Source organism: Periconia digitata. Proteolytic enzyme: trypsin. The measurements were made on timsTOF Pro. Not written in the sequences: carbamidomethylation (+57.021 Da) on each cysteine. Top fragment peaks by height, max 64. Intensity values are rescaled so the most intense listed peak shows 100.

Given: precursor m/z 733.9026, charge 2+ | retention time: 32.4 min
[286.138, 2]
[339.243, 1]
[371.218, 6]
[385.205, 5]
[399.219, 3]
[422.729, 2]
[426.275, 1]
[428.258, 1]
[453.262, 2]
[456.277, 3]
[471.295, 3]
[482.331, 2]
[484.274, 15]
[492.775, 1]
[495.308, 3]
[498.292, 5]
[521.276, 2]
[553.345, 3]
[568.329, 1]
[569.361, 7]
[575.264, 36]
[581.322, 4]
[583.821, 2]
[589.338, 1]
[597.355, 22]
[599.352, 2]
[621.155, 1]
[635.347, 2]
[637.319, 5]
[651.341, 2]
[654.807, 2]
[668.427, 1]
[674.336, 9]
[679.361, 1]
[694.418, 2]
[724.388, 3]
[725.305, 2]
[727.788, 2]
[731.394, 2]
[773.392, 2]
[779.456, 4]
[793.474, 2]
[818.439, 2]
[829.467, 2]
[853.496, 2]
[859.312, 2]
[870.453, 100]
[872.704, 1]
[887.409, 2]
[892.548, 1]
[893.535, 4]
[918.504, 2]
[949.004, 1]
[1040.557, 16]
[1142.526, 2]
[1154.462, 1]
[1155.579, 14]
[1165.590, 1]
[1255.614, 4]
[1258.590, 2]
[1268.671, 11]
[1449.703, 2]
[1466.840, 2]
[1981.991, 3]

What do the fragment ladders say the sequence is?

The uncharged mass of the precursor at m/z 733.9026 (2+) is 1465.791 Da.

With water plus a proton (19.018) as the starting point, the y ladder from the C-terminus reads:
y(n) 575.264: +556.246 = residues left unassigned
y(n) 674.336: +99.072 = V
y(n) 773.392: +99.056 = V
y(n) 870.453: +97.061 = P
y(n) 1040.557: +170.104 = a gap that may be A + V, or G + L/I (this step gives no order)
y(n) 1155.579: +115.022 = D
y(n) 1268.671: +113.092 = L/I
Spacing between the final y ion and MH+: 198.13 = a gap consistent with V + V

b series, read from the N-terminus, beginning at a proton (1.007):
b(n) 484.274: +483.267 = residues left unassigned
b(n) 597.355: +113.081 = L/I
b(n) 694.418: +97.063 = P
b(n) 793.474: +99.056 = V
b(n) 892.548: +99.074 = V
Remaining mass between the last b ion and MH+ - H2O: 556.24 = residues left unassigned

From b 484.274, y 1040.557 and the neutral mass: 57.03 = G

These steps get as far as <gap 198.13>LDGLPVV<gap 556.246>, leaving the gaps open. L stands for leucine or isoleucine, which have the same mass.

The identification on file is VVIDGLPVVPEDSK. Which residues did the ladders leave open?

The gap of 198.13 is VV, calculated 198.137.
The gap of 556.246 is PEDSK, calculated 556.249.
Its calculated mass is 1465.803 Da, and the precursor gives 1465.791.

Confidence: very strong
Peak annotations: 575.264 y5, 674.336 y6 +V, 773.392 y7 +V, 870.453 y8 +P, 1040.557 y10 +GL, 1155.579 y11 +D, 1268.671 y12 +I, 484.274 b5, 597.355 b6 +L, 694.418 b7 +P, 793.474 b8 +V, 892.548 b9 +V, 456.277 a5, 569.361 a6, 286.138 internal-IDG, 385.205 internal-VIDG, 399.219 internal-IDGL, 637.319 internal-PVVPED